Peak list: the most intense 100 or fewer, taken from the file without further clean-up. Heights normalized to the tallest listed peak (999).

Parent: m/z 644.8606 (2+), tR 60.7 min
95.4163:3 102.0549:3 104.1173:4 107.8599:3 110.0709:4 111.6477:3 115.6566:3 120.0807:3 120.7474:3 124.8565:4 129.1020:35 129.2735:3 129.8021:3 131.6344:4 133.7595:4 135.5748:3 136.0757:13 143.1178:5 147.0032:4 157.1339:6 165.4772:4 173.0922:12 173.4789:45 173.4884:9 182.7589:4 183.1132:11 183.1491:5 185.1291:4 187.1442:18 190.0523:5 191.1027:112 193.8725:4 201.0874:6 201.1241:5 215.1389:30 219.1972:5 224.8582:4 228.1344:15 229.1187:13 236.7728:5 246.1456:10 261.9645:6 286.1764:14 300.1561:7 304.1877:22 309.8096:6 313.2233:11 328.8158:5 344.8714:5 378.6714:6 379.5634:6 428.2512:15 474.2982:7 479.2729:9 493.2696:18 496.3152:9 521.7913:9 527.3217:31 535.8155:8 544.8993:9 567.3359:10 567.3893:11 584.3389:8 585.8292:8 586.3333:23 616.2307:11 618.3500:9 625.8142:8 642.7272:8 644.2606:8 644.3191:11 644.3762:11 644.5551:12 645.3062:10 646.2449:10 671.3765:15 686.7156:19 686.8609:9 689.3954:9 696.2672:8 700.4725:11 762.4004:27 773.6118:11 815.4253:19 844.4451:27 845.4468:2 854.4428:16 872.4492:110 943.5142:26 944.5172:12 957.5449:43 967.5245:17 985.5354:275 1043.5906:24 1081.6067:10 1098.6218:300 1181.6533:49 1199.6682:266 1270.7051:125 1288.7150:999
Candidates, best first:
1) KALDVGSGSGILTA, 99%
Modifications: none
Intensity explained: 77%
Source protein: Protein-L-isoaspartate(D-aspartate) O-methyltransferase (PCMT1, P22061)
Location: 81-94
Observed mass: 1287.707 Da
Stretches of unproven order: K1-L3, G8-S9
Peak annotations:
mz,ion
1288.7150,p
1098.6218,b12
985.5354,b11
1199.6682,b13
191.1027,y2
872.4492,b10
1181.6533,b13-H2O
957.5449,a11
527.3217,b5
215.1389,LT internal
762.4004,y9
304.1877,y3
815.4253,b9
187.1442,LT-CO internal
493.2696,b11++
967.5245,b11-H2O
854.4428,b10-H2O
428.2512,b4
671.3765,b7
286.1764,y3-H2O
229.1187,LD internal
173.0922,y2-H2O
313.2233,b3
183.1132,b2-NH3
618.3500,y7
584.3389,b6
300.1561,ALD internal
474.2982,y5
157.1339,AL-CO internal
201.1241,LD-CO internal
185.1291,AL internal

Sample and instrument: The sample was prepared from Homo sapiens. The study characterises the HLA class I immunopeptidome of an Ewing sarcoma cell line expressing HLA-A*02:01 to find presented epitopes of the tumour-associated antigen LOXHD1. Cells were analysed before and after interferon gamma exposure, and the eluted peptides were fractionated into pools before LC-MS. Conditions of this sample: run type: fraction series; strain: SK-N-MC expressing HLA-A*02:01; material: cells; health: Ewing sarcoma; treatment: untreated; extract: HLA class I peptides (bb7.2 immunoprecipitation); fraction: 9. The spectra come from peptides that were not subjected to protease digestion. Source instrument: Orbitrap Fusion.